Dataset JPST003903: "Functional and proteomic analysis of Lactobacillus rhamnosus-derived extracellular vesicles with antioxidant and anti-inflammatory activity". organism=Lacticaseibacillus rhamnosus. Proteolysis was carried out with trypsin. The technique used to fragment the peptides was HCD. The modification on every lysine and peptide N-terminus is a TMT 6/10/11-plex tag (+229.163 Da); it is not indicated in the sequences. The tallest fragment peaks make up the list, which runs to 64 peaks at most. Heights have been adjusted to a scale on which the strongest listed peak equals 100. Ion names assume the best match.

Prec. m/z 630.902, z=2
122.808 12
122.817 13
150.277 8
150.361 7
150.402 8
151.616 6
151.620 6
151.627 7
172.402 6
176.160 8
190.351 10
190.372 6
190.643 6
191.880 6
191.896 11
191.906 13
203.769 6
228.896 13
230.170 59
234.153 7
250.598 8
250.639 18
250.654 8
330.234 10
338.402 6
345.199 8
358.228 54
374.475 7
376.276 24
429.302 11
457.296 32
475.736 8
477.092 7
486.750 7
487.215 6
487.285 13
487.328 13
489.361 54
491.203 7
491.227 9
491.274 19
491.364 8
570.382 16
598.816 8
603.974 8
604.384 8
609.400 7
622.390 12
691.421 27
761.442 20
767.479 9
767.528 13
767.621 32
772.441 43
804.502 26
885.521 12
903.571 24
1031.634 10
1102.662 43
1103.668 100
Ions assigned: 376.276 is y1 +K; 489.361 is y2 +I; 604.384 is y3 +D; 691.421 is y4 +S; 804.502 is y5 +L; 903.571 is y6 +V; 358.228 is b1 +Q; 457.296 is b2 +V; 570.382 is b3 +L; 772.441 is b5 +SD; 885.521 is b6 +I; 330.234 is a1; 429.302 is a2; 622.390 is precursor-NH3 2+; 230.170 is whole tag
Matches:
1) QVLSDIK | very high
Modifications: only the fixed ones | Molecular formula: C51[13C]8H103N11[15N]2O16 | Cleavages seen: 6 of 6 | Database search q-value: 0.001 | Observed mass: 1259.789 Da